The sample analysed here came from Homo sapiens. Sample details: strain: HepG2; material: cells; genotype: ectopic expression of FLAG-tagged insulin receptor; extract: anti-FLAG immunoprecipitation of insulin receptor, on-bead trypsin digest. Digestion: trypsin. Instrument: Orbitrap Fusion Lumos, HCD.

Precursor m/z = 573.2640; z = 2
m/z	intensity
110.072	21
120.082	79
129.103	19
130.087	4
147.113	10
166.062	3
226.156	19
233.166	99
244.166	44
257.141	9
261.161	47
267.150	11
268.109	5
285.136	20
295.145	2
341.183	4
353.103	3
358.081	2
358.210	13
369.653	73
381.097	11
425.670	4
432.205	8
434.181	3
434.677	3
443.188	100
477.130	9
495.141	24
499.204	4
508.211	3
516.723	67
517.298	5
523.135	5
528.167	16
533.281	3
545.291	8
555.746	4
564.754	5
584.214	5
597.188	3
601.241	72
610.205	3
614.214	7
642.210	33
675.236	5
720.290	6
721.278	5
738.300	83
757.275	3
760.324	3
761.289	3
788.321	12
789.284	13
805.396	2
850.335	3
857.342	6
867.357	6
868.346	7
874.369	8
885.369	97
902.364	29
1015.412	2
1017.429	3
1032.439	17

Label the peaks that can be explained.
147.11 -> y1 +K; 244.17 -> y2 +P; 358.21 -> y3 +N; 601.24 -> y4 +Y[Phospho]; 738.30 -> y5 +H; 369.65 -> y5(2+); 885.37 -> y6 +F; 443.19 -> y6(2+); 1032.44 -> y7 +F; 516.72 -> y7(2+); 261.16 -> b2 +LF; 545.29 -> b4 +FH; 788.32 -> b5 +Y[Phospho]; 902.36 -> b6 +N; 129.10 -> y1-18; 130.09 -> y1-17; 226.16 -> y2-18; 341.18 -> y3-17; 584.21 -> y4-17; 721.28 -> y5-17; 868.35 -> y6-17; 434.68 -> y6-17(2+); 1015.41 -> y7-17; 508.21 -> y7-17(2+); 233.17 -> a2; 517.30 -> a4; 760.32 -> a5; 874.37 -> a6; 564.75 -> precursor-17(2+); 257.14 -> int(FH-28); 267.15 -> int(FF-28); 285.14 -> int(FH); 295.15 -> int(FF); 353.10 -> int(HY[Phospho]-28); 358.08 -> int(Y[Phospho]N); 381.10 -> int(HY[Phospho]); 432.21 -> int(FFH); 495.14 -> int(HY[Phospho]N); 528.17 -> int(FHY[Phospho]); 642.21 -> int(FHY[Phospho]N); 675.24 -> int(FFHY[Phospho]); 110.07 -> imm H; 120.08 -> imm F

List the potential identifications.
1. LFFHY[Phospho]NPK | 99%

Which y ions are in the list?
y1, y2, y3, y4, y5, y6 and y7.